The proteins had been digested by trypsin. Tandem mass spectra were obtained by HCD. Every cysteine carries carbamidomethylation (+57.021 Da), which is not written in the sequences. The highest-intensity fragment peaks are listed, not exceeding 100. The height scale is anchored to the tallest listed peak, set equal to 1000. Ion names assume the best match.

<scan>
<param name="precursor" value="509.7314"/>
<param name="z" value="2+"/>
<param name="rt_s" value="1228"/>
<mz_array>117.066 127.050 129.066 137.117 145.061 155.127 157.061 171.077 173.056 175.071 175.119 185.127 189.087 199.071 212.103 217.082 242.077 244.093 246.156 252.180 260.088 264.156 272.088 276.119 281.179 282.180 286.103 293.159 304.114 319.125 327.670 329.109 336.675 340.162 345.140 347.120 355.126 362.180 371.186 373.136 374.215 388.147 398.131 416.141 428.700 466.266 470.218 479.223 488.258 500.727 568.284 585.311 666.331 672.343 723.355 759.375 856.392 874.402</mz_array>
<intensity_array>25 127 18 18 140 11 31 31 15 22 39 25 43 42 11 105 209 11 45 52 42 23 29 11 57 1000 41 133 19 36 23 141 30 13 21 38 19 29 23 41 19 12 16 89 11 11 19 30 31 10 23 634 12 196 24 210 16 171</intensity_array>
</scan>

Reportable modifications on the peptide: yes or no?
Yes, the peptide carries carbamylation on the N-terminus.

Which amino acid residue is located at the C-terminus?
Arginine (R).

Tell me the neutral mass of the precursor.
1017.448 Da, calculated as (m/z − 1.00728) × 2.

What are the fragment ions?
- a1, 117.066
- b1, 145.061
- int SS-H2O, 157.061
- int SS, 175.071
- y1, 175.119
- int PN, 212.103
- b2-H2O, 242.077
- y2, 246.156
- b2, 260.088
- y5²⁺, 293.159
- a3, 319.125
- y6-H2O²⁺, 327.670
- b3-H2O, 329.109
- y6²⁺, 336.675
- int PNQ, 340.162
- b3, 347.120
- y7-H2O²⁺, 371.186
- y3, 374.215
- b4-H2O, 416.141
- y8-H2O²⁺, 428.700
- y4, 488.258
- parent-H2O²⁺, 500.727
- y5-NH3, 568.284
- y5, 585.311
- y6, 672.343
- y7, 759.375
- y8-H2O, 856.392
- y8, 874.402

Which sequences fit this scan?
(+43.01)-TDSSPNQAR
Confidence: 99%